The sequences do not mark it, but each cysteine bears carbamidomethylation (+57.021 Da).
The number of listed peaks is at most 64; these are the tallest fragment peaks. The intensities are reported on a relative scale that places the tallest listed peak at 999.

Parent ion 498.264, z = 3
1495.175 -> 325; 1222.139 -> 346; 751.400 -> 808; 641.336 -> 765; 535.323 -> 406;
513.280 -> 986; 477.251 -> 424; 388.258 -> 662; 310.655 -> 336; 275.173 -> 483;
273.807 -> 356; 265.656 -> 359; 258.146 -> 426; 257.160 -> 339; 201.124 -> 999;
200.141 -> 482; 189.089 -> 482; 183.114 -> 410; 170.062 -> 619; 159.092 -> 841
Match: IRNEQTDTFLQK
Posterior probability: 0.99
PTMs: none; Monoisotopic mass: 1491.7682 Da; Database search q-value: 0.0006; Neutral mass: 1491.770 Da
Assignments: 513.280 = b4, 751.400 = y6, 641.336 = b5, 388.258 = y3, 275.173 = y2, 258.146 = y2-NH3, 535.323 = y4, 257.160 = y2-H2O

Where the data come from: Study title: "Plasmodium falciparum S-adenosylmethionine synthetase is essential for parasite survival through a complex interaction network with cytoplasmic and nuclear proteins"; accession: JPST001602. Conditions of this sample: organism: Plasmodium falciparum; strain: NF54; extract: streptavidin pull-down of biotinylated proteins; method: nanoLC-MS/MS Orbitrap Exploris 480 DDA positive mode. Cleavage enzyme: trypsin. Spectra were acquired by HCD fragmentation.